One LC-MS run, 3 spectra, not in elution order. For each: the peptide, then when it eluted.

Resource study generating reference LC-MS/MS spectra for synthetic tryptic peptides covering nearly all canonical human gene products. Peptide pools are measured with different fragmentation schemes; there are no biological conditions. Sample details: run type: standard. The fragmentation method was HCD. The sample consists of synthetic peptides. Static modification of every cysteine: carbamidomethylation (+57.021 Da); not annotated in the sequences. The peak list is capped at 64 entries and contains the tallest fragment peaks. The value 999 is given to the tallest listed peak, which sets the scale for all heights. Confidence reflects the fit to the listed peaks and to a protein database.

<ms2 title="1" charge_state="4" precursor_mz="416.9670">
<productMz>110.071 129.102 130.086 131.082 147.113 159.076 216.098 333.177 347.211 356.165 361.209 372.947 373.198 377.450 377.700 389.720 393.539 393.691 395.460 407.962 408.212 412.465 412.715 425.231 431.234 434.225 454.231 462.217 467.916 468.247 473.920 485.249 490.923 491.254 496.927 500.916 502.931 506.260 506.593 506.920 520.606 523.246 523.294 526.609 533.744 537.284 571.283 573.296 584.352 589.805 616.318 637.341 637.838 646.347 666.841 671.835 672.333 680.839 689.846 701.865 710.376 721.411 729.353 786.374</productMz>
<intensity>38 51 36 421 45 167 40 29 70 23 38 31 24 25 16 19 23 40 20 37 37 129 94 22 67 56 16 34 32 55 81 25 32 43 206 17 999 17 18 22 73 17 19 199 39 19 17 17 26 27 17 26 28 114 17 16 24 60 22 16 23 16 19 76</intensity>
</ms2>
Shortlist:
1) SASQLRVHGGTHTGEK (firm, 99%)
Peak identities:
m/z 110.071: H immonium
m/z 129.102: y1-H2O+
m/z 130.086: y1-NH3+
m/z 131.082: a2+
m/z 147.113: y1+
m/z 159.076: b2+
m/z 216.098: SQ internal
m/z 333.177: y3+
m/z 377.450: y14++++
m/z 377.700: y14++++ isotope
m/z 393.539: y11+++
m/z 393.691: y8++
m/z 412.465: precursor-H2O++++
m/z 412.715: precursor-NH3++++
m/z 431.234: y12+++
m/z 434.225: y4+
m/z 462.217: y9++
m/z 473.920: y13+++
m/z 502.931: y14+++
m/z 506.920: b15+++
m/z 526.609: y15+++
m/z 571.283: y5+
m/z 589.805: y11++
m/z 616.318: b12++
m/z 637.341: y12-H2O++
m/z 637.838: y12-NH3++
m/z 646.347: y12++
m/z 666.841: b13++
m/z 672.333: y6+
m/z 701.865: y13-NH3++
m/z 710.376: y13++
m/z 729.353: y7+
m/z 786.374: y8+
Retention time: 10.5 min

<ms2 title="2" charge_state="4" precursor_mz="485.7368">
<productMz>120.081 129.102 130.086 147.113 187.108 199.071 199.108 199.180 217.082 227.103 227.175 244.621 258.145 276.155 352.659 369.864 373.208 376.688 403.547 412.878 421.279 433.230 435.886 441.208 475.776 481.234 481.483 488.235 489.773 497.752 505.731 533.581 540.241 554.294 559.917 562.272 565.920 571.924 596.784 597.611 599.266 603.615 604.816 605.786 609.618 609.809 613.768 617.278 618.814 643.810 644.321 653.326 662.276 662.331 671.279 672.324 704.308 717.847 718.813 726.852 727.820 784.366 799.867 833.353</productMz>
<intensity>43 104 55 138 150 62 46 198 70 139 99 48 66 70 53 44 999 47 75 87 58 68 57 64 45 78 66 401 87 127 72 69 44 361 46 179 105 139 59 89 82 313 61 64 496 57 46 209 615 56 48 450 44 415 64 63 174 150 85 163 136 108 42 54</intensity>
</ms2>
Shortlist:
1) ILDTHRELEESEDPEK (firm, 99%)
Peak identities:
m/z 129.102: y1-H2O+
m/z 130.086: y1-NH3+
m/z 147.113: y1+
m/z 187.108: y3++
m/z 199.071: DT-H2O internal
m/z 199.108: PE-CO internal
m/z 199.180: a2+
m/z 217.082: DT internal
m/z 227.103: PE internal
m/z 227.175: b2+
m/z 244.621: y4++
m/z 258.145: y2-H2O+
m/z 276.155: y2+
m/z 352.659: y6++
m/z 369.864: b9+++
m/z 373.208: y3+
m/z 412.878: b10+++
m/z 433.230: b7++
m/z 481.234: precursor-H2O++++
m/z 481.483: precursor-NH3++++
m/z 488.235: y4+
m/z 489.773: b8++
m/z 533.581: y13+++
m/z 554.294: b9++
m/z 571.924: y14+++
m/z 599.266: y5-H2O+
m/z 609.618: y15+++
m/z 609.809: b10-H2O++
m/z 617.278: y5+
m/z 618.814: b10++
m/z 653.326: b11-H2O++
m/z 662.331: b11++
m/z 704.308: y6+
m/z 717.847: b12-H2O++
m/z 726.852: b12++
m/z 784.366: b13++
m/z 799.867: y13++
m/z 833.353: y7+
Retention time: 23.6 min

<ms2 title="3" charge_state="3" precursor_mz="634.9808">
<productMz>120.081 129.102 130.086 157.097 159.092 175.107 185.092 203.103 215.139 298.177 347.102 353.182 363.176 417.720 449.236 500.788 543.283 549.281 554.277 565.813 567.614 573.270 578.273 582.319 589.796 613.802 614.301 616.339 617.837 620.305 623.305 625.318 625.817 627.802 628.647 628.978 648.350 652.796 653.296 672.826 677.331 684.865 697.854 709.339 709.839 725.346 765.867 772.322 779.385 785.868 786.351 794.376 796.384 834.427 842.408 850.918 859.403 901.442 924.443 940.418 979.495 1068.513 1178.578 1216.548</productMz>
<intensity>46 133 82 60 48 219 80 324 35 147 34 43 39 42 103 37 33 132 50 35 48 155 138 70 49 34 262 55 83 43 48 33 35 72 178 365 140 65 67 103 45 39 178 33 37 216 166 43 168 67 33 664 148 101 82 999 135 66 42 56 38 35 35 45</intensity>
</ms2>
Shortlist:
1) TTLGWKYEQAFESSQK (firm, 99%)
Peak identities:
m/z 120.081: F immonium
m/z 129.102: y1-H2O+
m/z 130.086: y1-NH3+
m/z 159.092: W immonium
m/z 175.107: a2+
m/z 185.092: b2-H2O+
m/z 203.103: b2+
m/z 215.139: TL internal
m/z 298.177: b3-H2O+
m/z 363.176: y6++
m/z 449.236: y4+
m/z 554.277: b9++
m/z 567.614: y14+++
m/z 578.273: y5+
m/z 589.796: b10++
m/z 628.978: precursor-H2O+++
m/z 672.826: y11++
m/z 725.346: y6+
m/z 765.867: y12++
m/z 785.868: y13-NH3++
m/z 794.376: y13++
m/z 796.384: y7+
m/z 842.408: y14-NH3++
m/z 850.918: y14++
m/z 901.442: y15++
m/z 924.443: y8+
m/z 979.495: b8+
m/z 1178.578: b10+
m/z 1216.548: y10+
Retention time: 35.3 min